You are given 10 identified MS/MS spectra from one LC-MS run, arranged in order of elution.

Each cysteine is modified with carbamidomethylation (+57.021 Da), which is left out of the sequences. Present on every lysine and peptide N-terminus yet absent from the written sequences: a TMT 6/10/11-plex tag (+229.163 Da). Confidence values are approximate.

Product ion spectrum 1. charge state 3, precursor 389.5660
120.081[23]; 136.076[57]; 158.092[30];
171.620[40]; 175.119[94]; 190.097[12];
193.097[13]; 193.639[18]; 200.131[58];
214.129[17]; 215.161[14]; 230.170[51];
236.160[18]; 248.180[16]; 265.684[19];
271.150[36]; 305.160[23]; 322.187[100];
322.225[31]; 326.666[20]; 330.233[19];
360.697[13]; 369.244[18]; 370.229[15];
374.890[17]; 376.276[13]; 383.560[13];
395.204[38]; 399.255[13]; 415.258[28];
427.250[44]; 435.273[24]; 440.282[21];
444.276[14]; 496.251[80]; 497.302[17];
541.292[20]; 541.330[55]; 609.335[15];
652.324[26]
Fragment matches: 175.119 -> y(1), 395.204 -> y(3), 496.251 -> y(4), 609.335 -> y(5), 193.639 -> b(1)^2+, 415.258 -> b(6)^2+, 158.092 -> y(1)-NH3, 440.282 -> b(2)-NH3, 541.330 -> b(3)-NH3, 383.560 -> prec-H2O^3+, 136.076 -> imm(Y), 230.170 -> tag ion
Best match: RATITGYR
Confidence in the match: 99%
PTMs: only the fixed ones
Error: -0.7 ppm
Share of listed intensity explained: 42%
Precursor neutral mass: 1165.676 Da

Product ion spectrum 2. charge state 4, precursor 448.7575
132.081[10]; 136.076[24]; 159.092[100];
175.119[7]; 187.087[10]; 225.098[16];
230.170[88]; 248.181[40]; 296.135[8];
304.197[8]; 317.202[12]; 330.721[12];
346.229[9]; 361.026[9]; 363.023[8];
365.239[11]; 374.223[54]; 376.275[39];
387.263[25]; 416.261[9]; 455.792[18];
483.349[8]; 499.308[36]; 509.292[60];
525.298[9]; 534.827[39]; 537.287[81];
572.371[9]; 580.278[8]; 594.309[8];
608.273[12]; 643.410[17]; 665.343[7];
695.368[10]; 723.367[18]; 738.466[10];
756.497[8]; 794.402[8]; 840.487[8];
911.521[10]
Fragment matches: 376.275 -> y(1), 330.721 -> y(4)^2+, 387.263 -> y(5)^2+, 455.792 -> y(6)^2+, 304.197 -> y(6)^3+, 499.308 -> y(7)^2+, 534.827 -> y(8)^2+, 317.202 -> b(1), 374.223 -> b(2), 537.287 -> b(3), 723.367 -> b(4), 794.402 -> b(5), 572.371 -> y(3)-NH3, 643.410 -> y(4)-NH3, 756.497 -> y(5)-NH3, 346.229 -> a(2), 509.292 -> a(3), 695.368 -> a(4), 225.098 -> internal SH, 296.135 -> internal ASH, 136.076 -> imm(Y), 159.092 -> imm(W), 230.170 -> tag ion
Best match: SGYWASHLAGRK at M+1
Confidence in the match: 99%
PTMs: only the fixed ones
Share of listed intensity explained: 79%
Precursor neutral mass: 1791.001 Da (M+1 peak)

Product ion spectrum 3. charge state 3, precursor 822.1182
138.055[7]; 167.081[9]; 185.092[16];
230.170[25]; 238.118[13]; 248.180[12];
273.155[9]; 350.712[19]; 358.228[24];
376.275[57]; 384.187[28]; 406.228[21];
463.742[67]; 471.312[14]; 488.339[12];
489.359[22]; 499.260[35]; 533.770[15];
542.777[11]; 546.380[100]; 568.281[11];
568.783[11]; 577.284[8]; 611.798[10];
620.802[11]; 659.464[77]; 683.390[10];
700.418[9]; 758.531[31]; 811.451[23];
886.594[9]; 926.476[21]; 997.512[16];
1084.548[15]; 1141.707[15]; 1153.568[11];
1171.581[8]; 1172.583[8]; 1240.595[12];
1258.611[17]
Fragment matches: 376.275 -> y(1), 489.359 -> y(2), 546.380 -> y(3), 659.464 -> y(4), 758.531 -> y(5), 886.594 -> y(6), 1141.707 -> y(9), 358.228 -> b(1), 471.312 -> b(2), 683.390 -> b(4)-CH4SO, 811.451 -> b(5)-CH4SO, 926.476 -> b(6)-CH4SO, 997.512 -> b(7)-CH4SO, 1084.548 -> b(8)-CH4SO, 1171.581 -> b(9)-CH4SO, 1258.611 -> b(10)-CH4SO, 167.081 -> internal SP-H2O, 185.092 -> internal SP, 384.187 -> internal PSAQ, 230.170 -> tag ion, 1172.583 -> b(9)-CH4SO iso1
Best match: QLM[+15.9949]EQDASSSPSAQVIGLK at M+1
Confidence in the match: 90%
PTMs: oxidation on M3
Share of listed intensity explained: 64%
Precursor neutral mass: 2463.333 Da (M+1 peak)

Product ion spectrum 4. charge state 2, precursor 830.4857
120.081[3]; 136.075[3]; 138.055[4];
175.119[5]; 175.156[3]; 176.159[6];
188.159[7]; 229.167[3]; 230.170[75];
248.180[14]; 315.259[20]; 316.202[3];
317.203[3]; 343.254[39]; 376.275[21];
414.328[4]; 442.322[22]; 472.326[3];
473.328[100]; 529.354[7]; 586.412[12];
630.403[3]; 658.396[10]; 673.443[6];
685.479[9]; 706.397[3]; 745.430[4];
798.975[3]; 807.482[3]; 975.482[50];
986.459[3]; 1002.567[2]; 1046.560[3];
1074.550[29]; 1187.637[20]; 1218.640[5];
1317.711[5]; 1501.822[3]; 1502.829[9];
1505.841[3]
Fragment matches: 376.275 -> y(1), 473.328 -> y(2), 586.412 -> y(3), 685.479 -> y(4), 1002.567 -> y(7), 1218.640 -> y(9), 1317.711 -> y(10), 343.254 -> b(1), 442.322 -> b(2), 529.354 -> b(3), 658.396 -> b(4), 745.430 -> b(5), 975.482 -> b(7), 1074.550 -> b(8), 1187.637 -> b(9), 315.259 -> a(1), 414.328 -> a(2), 630.403 -> a(4), 1046.560 -> a(8), 230.170 -> tag ion
Best match: LVSESS[+27.9949]DVLPK
Confidence in the match: 85%
PTMs: formylation on S6
Error: +4.3 ppm
Share of listed intensity explained: 83%
Precursor neutral mass: 1658.957 Da

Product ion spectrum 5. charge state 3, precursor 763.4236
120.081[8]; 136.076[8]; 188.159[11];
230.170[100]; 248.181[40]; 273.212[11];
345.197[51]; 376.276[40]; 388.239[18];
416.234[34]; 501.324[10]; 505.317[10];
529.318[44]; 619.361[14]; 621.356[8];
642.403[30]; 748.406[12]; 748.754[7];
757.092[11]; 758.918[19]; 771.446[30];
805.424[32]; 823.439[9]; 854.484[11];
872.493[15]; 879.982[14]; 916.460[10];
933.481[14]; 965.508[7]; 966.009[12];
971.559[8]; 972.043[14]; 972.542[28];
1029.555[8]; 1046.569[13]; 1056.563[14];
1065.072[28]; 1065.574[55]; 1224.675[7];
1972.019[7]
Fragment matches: 376.276 -> y(1), 505.317 -> y(2), 619.361 -> y(3), 748.406 -> y(4), 805.424 -> y(5), 933.481 -> y(6), 1046.569 -> y(7), 758.918 -> y(11)^2+, 823.439 -> y(12)^2+, 879.982 -> y(13)^2+, 972.043 -> y(15)^2+, 345.197 -> b(1), 416.234 -> b(2), 529.318 -> b(3), 642.403 -> b(4), 771.446 -> b(5), 872.493 -> b(6), 971.559 -> b(7), 621.356 -> b(9)^2+, 916.460 -> y(6)-NH3, 854.484 -> b(6)-H2O, 1224.675 -> b(9)-NH3, 388.239 -> a(2), 501.324 -> a(3), 757.092 -> prec-H2O^3+, 230.170 -> tag ion, 972.542 -> y(15)^2+ iso1
Best match: DALLETVNRLQGENEK at M+1
Confidence in the match: 99%
PTMs: only the fixed ones
Share of listed intensity explained: 74%
Precursor neutral mass: 2287.249 Da (M+1 peak)

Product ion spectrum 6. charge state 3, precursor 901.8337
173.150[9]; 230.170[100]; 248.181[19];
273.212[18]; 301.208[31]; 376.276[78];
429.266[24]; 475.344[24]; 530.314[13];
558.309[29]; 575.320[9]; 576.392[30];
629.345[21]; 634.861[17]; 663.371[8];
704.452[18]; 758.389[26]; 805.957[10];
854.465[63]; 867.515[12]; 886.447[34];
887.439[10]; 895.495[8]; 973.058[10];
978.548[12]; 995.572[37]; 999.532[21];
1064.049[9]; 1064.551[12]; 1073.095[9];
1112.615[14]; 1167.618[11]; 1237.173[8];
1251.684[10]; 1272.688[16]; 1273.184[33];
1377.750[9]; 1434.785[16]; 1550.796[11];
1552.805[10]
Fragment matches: 376.276 -> y(1), 475.344 -> y(2), 576.392 -> y(3), 704.452 -> y(4), 867.515 -> y(5), 995.572 -> y(6), 1167.618 -> y(8), 1377.750 -> y(10), 1434.785 -> y(11), 973.058 -> y(15)^2+, 1073.095 -> y(17)^2+, 301.208 -> b(1), 429.266 -> b(2), 558.309 -> b(3), 629.345 -> b(4), 758.389 -> b(5), 886.447 -> b(6), 999.532 -> b(7), 1112.615 -> b(8), 634.861 -> b(9)^2+, 663.371 -> b(10)^2+, 854.465 -> b(14)^2+, 1064.049 -> b(17)^2+, 978.548 -> y(6)-NH3, 1251.684 -> b(9)-NH3, 273.212 -> a(1), 530.314 -> a(3), 895.495 -> prec-H2O^3+, 230.170 -> tag ion, 1064.551 -> b(17)^2+ iso1
Best match: AQEAEQLLRGPLGDQYQTVK at M+1
Confidence in the match: 99%
PTMs: only the fixed ones
Share of listed intensity explained: 84%
Precursor neutral mass: 2702.479 Da (M+1 peak)

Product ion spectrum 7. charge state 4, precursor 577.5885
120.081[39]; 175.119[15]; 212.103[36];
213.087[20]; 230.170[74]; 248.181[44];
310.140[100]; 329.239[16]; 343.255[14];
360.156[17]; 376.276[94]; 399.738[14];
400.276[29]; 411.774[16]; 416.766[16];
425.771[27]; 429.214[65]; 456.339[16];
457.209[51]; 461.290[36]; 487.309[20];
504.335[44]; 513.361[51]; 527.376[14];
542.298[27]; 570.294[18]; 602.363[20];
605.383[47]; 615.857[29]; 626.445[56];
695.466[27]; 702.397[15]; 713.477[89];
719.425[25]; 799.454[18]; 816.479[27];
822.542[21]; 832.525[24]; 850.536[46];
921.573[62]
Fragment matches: 376.276 -> y(1), 504.335 -> y(2), 605.383 -> y(3), 719.425 -> y(4), 816.479 -> y(5), 329.239 -> b(1), 400.276 -> b(2), 513.361 -> b(3), 626.445 -> b(4), 713.477 -> b(5), 850.536 -> b(6), 425.771 -> b(6)^2+, 921.573 -> b(7), 461.290 -> b(7)^2+, 615.857 -> b(10)^2+, 487.309 -> y(2)-NH3, 702.397 -> y(4)-NH3, 799.454 -> y(5)-NH3, 399.738 -> y(5)-H2O^2+, 695.466 -> b(5)-H2O, 832.525 -> b(6)-H2O, 416.766 -> b(6)-H2O^2+, 822.542 -> a(6), 212.103 -> internal PN, 213.087 -> internal PD, 310.140 -> internal PPD, 360.156 -> internal PDF, 457.209 -> internal PPDF, 570.294 -> internal PPDFL, 120.081 -> imm(F), 230.170 -> tag ion
Best match: VALLSHAPPDFLPNTQK at M+1
Confidence in the match: 99%
PTMs: only the fixed ones
Share of listed intensity explained: 84%
Precursor neutral mass: 2306.325 Da (M+1 peak)

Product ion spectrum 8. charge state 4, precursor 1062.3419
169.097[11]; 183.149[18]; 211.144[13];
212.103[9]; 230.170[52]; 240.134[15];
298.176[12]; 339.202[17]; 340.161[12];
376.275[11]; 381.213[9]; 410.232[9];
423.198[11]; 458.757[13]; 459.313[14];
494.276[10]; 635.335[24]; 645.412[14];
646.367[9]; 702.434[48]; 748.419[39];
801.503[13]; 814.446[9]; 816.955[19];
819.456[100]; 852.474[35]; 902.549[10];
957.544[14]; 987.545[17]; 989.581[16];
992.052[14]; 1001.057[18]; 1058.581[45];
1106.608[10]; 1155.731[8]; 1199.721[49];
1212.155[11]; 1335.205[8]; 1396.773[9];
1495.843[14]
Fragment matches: 376.275 -> y(1), 635.335 -> b(4), 748.419 -> b(5), 819.456 -> b(6), 987.545 -> b(8), 1058.581 -> b(9), 1396.773 -> b(12), 1495.843 -> b(13), 816.955 -> b(14)^2+, 852.474 -> b(15)^2+, 957.544 -> b(17)^2+, 1001.057 -> b(18)^2+, 1106.608 -> b(20)^2+, 1335.205 -> b(24)^2+, 459.313 -> y(2)-CH4SO, 645.412 -> y(4)-CH4SO, 702.434 -> y(5)-CH4SO, 801.503 -> y(6)-CH4SO, 902.549 -> y(7)-CH4SO, 989.581 -> y(8)-CH4SO, 1199.721 -> y(10)-CH4SO, 992.052 -> b(18)-H2O^2+, 1212.155 -> b(22)-H2O^2+, 169.097 -> internal AP, 183.149 -> internal PL-CO, 211.144 -> internal PL, 212.103 -> internal PN, 240.134 -> internal APA, 298.176 -> internal PLS, 339.202 -> internal PLQ, 340.161 -> internal PNQ, 646.367 -> internal PLQVHA, 230.170 -> tag ion
Best match: NSFGLAPAAPLQVHAPLSPNQTVEISLPLSTVGSVM[+15.9949]K at M+1
Confidence in the match: 85%
Close rivals: NSFGLAPAAPLQVHAPLSPNQTVEISLP[+15.9949]LSTVGSVMK at M+1 (5%)
The doubt is over which residue is modified.
PTMs: oxidation on M36
Share of listed intensity explained: 91%
Precursor neutral mass: 4245.338 Da (M+1 peak)

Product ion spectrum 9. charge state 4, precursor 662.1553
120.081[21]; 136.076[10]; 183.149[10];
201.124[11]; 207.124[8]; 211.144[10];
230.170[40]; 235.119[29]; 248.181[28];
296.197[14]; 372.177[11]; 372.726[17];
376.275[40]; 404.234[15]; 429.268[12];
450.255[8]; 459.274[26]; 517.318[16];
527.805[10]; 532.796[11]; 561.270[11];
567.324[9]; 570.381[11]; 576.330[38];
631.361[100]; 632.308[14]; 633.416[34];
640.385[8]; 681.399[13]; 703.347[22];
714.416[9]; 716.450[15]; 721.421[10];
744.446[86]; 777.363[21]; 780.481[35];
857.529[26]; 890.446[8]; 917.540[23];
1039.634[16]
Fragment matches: 376.275 -> y(1), 633.416 -> y(4), 780.481 -> y(5), 917.540 -> y(6), 459.274 -> y(6)^2+, 527.805 -> y(7)^2+, 576.330 -> y(8)^2+, 681.399 -> y(10)^2+, 404.234 -> b(2), 517.318 -> b(3), 631.361 -> b(4), 744.446 -> b(5), 857.529 -> b(6), 567.324 -> y(8)-H2O^2+, 1039.634 -> b(8)-H2O, 716.450 -> a(5), 183.149 -> internal LP-CO, 201.124 -> internal SI, 207.124 -> internal PH-CO, 211.144 -> internal LP, 235.119 -> internal PH, 372.177 -> internal PHH, 120.081 -> imm(F), 230.170 -> tag ion
Best match: SSINILLSLLPLPHHFGTVK at M+1
Confidence in the match: 99%
PTMs: only the fixed ones
Share of listed intensity explained: 75%
Precursor neutral mass: 2644.592 Da (M+1 peak)

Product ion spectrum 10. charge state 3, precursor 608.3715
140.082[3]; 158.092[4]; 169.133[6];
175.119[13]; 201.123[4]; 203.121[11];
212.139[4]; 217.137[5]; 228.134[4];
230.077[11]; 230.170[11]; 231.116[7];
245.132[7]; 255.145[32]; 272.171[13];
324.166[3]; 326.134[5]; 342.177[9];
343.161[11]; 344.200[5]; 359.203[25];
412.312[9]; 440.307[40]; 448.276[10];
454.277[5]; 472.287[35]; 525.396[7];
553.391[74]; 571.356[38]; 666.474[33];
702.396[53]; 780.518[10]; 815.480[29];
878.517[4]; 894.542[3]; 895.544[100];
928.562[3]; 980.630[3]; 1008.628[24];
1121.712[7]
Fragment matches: 175.119 -> y(1), 272.171 -> y(2), 359.203 -> y(3), 472.287 -> y(4), 571.356 -> y(5), 702.396 -> y(6), 815.480 -> y(7), 928.562 -> y(8), 440.307 -> b(2), 553.391 -> b(3), 666.474 -> b(4), 780.518 -> b(5), 895.544 -> b(6), 1008.628 -> b(7), 1121.712 -> b(8), 158.092 -> y(1)-NH3, 255.145 -> y(2)-NH3, 342.177 -> y(3)-NH3, 454.277 -> y(4)-H2O, 228.134 -> y(4)-NH3^2+, 878.517 -> b(6)-NH3, 412.312 -> a(2), 525.396 -> a(3), 980.630 -> a(7), 201.123 -> internal LS, 203.121 -> internal MV-CO, 217.137 -> internal LM-CO, 230.077 -> internal ND, 231.116 -> internal MV, 245.132 -> internal LM, 343.161 -> internal LND, 344.200 -> internal LMV, 230.170 -> tag ion
Best match: PLLLNDLLMVLSPR
Confidence in the match: 99%
PTMs: only the fixed ones
Error: -1.4 ppm
Share of listed intensity explained: 95%
Precursor neutral mass: 1822.093 Da

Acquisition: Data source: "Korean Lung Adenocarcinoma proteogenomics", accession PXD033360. This sample is of Homo sapiens origin. Sample conditions: material: lung tissue; clinical group: never-smoker lung adenocarcinoma without EGFR or ALK alteration; extract: tryptic peptides, high-pH reversed-phase fraction, global proteome; fraction: 21. The sample was digested using trypsin. The measurements used Q Exactive as the mass spectrometer and HCD for fragmentation.